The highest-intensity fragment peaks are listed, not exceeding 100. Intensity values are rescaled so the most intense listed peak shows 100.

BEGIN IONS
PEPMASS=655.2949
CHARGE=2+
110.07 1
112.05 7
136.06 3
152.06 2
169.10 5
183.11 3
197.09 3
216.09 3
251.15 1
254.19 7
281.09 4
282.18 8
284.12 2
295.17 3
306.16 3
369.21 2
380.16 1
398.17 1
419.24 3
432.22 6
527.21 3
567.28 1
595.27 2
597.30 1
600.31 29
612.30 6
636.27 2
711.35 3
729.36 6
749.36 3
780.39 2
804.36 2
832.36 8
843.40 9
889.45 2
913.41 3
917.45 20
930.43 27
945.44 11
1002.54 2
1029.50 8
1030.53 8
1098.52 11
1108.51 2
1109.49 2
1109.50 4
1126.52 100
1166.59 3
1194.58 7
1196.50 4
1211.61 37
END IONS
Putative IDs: {"IS(ph)VSNEPAHLY": "very high"}
Mods: phosphorylation on S2
Molecular formula: C55H85N14O21P
Precursor mass error: +0.1 ppm
Bonds covered: 8 of 10
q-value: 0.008
From protein: HP domain-containing protein (A0A913X6B7)
Residues: 133-143
Protein's organism: Exaiptasia diaphana
Observed mass: 1308.575 Da
Order taken from the database: P7-A8, L10-Y11
Peaks accounted for: 295.17 [y(2)] | 432.22 [y(3)] | 600.31 [y(5)] | 729.36 [y(6)] | 843.40 [y(7)] | 930.43 [y(8)] | 1029.50 [y(9)] | 1196.50 [y(10)] | 281.09 [b(2)] | 380.16 [b(3)] | 711.35 [y(6)-18] | 913.41 [y(8)-17] | 1098.52 [y(10)-98] | 183.11 [b(2)-98] | 282.18 [b(3)-98] | 369.21 [b(4)-98] | 612.30 [b(6)-98] | 780.39 [b(8)-98] | 917.45 [b(9)-98] | 1030.53 [b(10)-98] | 169.10 [internal PA] | 251.15 [internal HL] | 306.16 [internal PAH] | 419.24 [internal PAHL] | 110.07 [imm. H]

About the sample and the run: The sample was obtained from Exaiptasia diaphana. Sample details: material: whole anemones; extract: TiO2 phosphopeptide enrichment after high pH fractionation. The proteins had been digested by trypsin. Multiply charged fragments may be listed at their singly charged m/z, since the data were charge-deconvoluted.